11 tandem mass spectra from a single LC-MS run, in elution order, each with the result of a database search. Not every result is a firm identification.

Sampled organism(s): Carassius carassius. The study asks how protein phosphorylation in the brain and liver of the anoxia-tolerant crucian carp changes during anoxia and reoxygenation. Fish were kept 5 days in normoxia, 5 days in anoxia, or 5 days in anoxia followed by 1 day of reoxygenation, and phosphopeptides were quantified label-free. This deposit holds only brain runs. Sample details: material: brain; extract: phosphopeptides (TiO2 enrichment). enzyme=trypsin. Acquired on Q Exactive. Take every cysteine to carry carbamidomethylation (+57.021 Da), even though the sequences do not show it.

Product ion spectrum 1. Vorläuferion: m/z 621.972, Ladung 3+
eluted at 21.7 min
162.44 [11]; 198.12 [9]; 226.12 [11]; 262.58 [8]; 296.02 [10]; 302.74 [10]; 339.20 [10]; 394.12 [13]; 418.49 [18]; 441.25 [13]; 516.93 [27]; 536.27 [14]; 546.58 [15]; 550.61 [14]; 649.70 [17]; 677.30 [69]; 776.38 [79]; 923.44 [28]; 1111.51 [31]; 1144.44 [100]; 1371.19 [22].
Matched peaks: 677.30 is y5, 776.38 is y6, 923.44 is y7, 1111.51 is y9, 441.25 is b5, 198.12 is b2-H2O, 226.12 is PGA internal
Proposed sequence: KSPGAPSQTSFVNCQQK, 90%

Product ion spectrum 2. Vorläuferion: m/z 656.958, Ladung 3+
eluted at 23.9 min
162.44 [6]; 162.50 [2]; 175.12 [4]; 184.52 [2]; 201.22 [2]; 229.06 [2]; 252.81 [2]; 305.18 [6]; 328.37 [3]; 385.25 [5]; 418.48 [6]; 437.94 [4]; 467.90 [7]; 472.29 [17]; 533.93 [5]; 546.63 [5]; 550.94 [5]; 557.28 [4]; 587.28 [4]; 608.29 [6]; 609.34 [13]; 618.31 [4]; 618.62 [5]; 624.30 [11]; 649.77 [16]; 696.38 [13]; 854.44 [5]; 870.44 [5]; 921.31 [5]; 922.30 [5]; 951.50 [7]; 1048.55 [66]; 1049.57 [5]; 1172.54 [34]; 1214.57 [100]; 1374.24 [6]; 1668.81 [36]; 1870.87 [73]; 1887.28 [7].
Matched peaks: 175.12 is y1, 385.25 is y3, 472.29 is y4, 609.34 is y5, 305.18 is y5^2+, 696.38 is y6, 854.44 is y8, 951.50 is y9, 1048.55 is y10, 533.93 is y15^3+, 921.31 is b8, 1668.81 is y16-H3PO4, 624.30 is precursor-H3PO4^3+
Proposed sequence: MAS(ph)PTHSEPPSASHSPLR, 75%; or MASPT(ph)HSEPPSASHSPLR, 15%; or MASPTHS(ph)EPPSASHSPLR, 10%

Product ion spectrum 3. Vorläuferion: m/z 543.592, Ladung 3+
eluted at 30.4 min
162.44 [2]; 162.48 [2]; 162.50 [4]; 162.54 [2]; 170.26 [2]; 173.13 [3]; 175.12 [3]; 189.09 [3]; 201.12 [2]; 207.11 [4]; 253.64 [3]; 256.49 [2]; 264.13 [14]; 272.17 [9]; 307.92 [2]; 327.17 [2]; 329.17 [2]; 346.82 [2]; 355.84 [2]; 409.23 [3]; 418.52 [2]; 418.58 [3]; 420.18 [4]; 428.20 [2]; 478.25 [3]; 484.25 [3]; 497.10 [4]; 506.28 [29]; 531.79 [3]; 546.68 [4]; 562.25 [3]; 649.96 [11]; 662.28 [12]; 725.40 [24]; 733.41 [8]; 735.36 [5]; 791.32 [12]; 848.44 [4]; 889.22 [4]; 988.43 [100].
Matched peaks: 175.12 is y1, 272.17 is y2, 409.23 is y3, 506.28 is y4, 253.64 is y4^2+, 733.41 is y6, 562.25 is b9^2+
Proposed sequence: KLCDT(ph)PTNLPHPR, 65%; or KLCDTPT(ph)NLPHPR, 25%

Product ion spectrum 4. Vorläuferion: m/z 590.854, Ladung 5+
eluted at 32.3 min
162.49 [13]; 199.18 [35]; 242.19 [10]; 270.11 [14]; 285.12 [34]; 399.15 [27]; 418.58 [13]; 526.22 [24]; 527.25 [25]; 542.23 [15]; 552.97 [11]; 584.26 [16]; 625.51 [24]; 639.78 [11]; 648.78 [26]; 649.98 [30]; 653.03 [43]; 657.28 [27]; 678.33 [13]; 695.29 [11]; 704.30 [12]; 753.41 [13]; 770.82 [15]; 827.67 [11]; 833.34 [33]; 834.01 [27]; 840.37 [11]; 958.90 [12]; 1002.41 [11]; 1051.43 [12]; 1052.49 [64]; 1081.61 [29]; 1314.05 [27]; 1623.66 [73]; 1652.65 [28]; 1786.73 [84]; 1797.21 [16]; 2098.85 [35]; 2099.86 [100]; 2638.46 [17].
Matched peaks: 285.12 is y2, 678.33 is y5, 1052.49 is y8, 584.26 is y9^2+, 648.78 is y10^2+, 770.82 is y12^2+, 753.41 is b7, 639.78 is y10-H2O^2+, 704.30 is y11-H2O^2+, 1623.66 is y13-H2O, 1786.73 is y14-H2O, 958.90 is y15-NH3^2+, 2099.86 is y17-H3PO4, 199.18 is a2, 242.19 is LK internal, 270.11 is PGD internal, 399.15 is PGDE internal
Proposed sequence: LLKPGDEPS(ph)EYTDEEDMKDHQKHE, 70%; or LLKPGDEPSEYT(ph)DEEDMKDHQKHE, 15%; or LLKPGDEPSEY(ph)TDEEDMKDHQKHE, 5%

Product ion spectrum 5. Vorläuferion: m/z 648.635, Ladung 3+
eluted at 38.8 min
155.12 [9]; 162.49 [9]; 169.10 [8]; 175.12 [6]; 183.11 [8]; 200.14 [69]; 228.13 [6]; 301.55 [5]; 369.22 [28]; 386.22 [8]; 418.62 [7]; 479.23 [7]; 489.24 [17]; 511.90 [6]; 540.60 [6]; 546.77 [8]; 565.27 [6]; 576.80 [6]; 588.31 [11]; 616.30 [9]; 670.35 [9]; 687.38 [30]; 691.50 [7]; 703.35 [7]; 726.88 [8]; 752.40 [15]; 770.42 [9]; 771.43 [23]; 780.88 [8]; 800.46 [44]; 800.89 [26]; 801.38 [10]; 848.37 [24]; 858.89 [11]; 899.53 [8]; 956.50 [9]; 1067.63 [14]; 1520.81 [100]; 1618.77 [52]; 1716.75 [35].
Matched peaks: 175.12 is y1, 369.22 is y3, 848.37 is y7, 1716.75 is y14, 858.89 is y14^2+, 228.13 is b2, 1618.77 is y14-H3PO4, 489.24 is b8-H2O^2+, 200.14 is a2
Proposed sequence: NIPS(ph)PHRLTPQSS(ph)PPR, 55%; or NIPSPHRLT(ph)PQSS(ph)PPR, 20%; or NIPS(ph)PHRLTPQS(ph)SPPR, 15%; or something unlisted, 10%

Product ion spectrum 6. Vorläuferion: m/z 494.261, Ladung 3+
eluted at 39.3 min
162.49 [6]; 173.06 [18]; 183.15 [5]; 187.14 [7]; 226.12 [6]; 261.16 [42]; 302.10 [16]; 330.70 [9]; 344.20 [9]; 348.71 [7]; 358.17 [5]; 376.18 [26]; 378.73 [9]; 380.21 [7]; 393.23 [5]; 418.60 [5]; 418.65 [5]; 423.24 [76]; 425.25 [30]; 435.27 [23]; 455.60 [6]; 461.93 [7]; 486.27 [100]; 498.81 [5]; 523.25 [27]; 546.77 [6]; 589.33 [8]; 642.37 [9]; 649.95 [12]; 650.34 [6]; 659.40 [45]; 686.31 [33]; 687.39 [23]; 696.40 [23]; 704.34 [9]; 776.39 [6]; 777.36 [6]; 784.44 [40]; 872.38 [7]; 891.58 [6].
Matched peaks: 261.16 is y3, 486.27 is y5, 696.40 is y7, 348.71 is y7^2+, 687.39 is b6-H3PO4, 344.20 is b6-H3PO4^2+, 784.44 is b7-H3PO4
Proposed sequence: GKRYS(ph)LPLPQGGK, 85%; or something unlisted, 15%

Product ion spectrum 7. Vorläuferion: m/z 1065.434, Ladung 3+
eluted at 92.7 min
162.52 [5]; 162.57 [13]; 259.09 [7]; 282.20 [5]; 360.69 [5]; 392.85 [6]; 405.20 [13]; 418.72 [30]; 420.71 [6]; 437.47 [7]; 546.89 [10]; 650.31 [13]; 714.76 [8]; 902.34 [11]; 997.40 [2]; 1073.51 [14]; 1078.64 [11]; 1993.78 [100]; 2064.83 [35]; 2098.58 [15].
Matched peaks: 405.20 is y3, 1073.51 is y10, 1993.78 is y17, 997.40 is y17^2+, 2064.83 is y18, 902.34 is b9, 259.09 is y2-H2O
Proposed sequence: DNQSGDGVEVEAPCCLDDCPSDGALQKEE, 60%; or something unlisted, 40%

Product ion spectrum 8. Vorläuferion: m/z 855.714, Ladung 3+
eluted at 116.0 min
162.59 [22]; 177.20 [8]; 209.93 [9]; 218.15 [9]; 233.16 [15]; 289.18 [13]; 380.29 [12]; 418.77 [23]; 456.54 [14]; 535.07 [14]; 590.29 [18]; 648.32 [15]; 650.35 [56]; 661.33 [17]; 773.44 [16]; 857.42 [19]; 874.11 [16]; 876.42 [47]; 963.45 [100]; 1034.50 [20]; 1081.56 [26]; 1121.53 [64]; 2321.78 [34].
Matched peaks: 218.15 is y2, 289.18 is y3, 590.29 is y5, 661.33 is y6, 876.42 is y8, 963.45 is y9, 1034.50 is y10, 1121.53 is y11, 857.42 is b10-H3PO4, 233.16 is a2
Proposed sequence: FLSTGAGPGS(ph)PTSGFSASSQADWAAK, 55%; or FLS(ph)TGAGPGSPTSGFSASSQADWAAK, 15%; or FLST(ph)GAGPGSPTSGFSASSQADWAAK, 5%; or FLSTGAGPGSPTS(ph)GFSASSQADWAAK, 5%; or something unlisted, 20%

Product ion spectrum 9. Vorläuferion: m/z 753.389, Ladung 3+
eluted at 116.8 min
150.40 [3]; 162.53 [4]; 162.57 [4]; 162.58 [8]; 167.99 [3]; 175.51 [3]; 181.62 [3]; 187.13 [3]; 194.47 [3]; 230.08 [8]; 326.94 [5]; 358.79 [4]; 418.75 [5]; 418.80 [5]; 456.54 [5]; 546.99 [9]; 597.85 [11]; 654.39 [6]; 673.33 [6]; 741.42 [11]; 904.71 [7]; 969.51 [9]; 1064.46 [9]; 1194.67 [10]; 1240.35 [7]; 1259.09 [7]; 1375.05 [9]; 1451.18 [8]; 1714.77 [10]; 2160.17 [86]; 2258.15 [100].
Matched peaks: 741.42 is y6, 1194.67 is y10, 597.85 is y10^2+, 654.39 is y11^2+, 1064.46 is b10, 418.75 is y7-H2O^2+, 2258.15 is precursor
Proposed sequence: RGSS(ph)PGSLEIPKDLPELLNR, 35%; or RGS(ph)SPGSLEIPKDLPELLNR, 10%; or RGSSPGS(ph)LEIPKDLPELLNR, 10%; or something unlisted, 45%

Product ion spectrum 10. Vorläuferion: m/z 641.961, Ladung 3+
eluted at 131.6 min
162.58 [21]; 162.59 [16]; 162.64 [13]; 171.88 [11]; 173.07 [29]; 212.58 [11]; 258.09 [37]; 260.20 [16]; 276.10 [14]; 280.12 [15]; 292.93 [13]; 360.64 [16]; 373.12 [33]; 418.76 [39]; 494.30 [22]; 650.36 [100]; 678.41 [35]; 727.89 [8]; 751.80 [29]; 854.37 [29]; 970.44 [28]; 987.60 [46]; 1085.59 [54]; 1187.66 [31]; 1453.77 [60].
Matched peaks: 260.20 is y2, 1085.59 is y9, 650.36 is y11^2+, 1453.77 is y13, 987.60 is y9-H3PO4, 494.30 is y9-H3PO4^2+, 678.41 is y13-H3PO4^2+, 258.09 is b3-H3PO4, 373.12 is b4-H3PO4
Proposed sequence: S(ph)MGDPGITPLS(ph)PTHILK, 75%; or S(ph)MGDPGITPLSPT(ph)HILK, 15%

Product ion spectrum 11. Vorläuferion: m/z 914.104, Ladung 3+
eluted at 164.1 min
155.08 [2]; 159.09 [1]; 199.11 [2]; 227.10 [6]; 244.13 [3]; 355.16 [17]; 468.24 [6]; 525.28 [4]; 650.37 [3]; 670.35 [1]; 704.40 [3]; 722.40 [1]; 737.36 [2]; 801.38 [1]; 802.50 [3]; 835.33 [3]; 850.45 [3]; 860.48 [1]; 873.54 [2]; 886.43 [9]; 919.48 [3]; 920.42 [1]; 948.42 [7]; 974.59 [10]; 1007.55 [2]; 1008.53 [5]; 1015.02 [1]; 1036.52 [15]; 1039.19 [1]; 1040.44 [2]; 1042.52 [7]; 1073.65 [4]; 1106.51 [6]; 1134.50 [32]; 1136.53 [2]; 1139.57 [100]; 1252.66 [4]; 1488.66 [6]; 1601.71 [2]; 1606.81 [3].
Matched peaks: 670.35 is y6, 886.43 is y8, 1042.52 is y10, 1139.57 is y11, 1252.66 is y12, 1606.81 is y15, 835.33 is b7, 948.42 is b8, 1134.50 is b9, 1488.66 is b12, 1601.71 is b13, 801.38 is b13^2+, 525.28 is b5-H3PO4, 737.36 is b7-H3PO4, 850.45 is b8-H3PO4, 1036.52 is b9-H3PO4, 1136.53 is b20-NH3^2+, 920.42 is a8, 1106.51 is a9, 155.08 is PG internal, 199.11 is PE-CO internal, 227.10 is PE internal, 244.13 is GVS internal, 355.16 is PEQ internal, 468.24 is PEQL internal, 159.09 is W immonium
Proposed sequence: LDRAS(ph)PDLWPEQLPGVSEFAASFK, 90%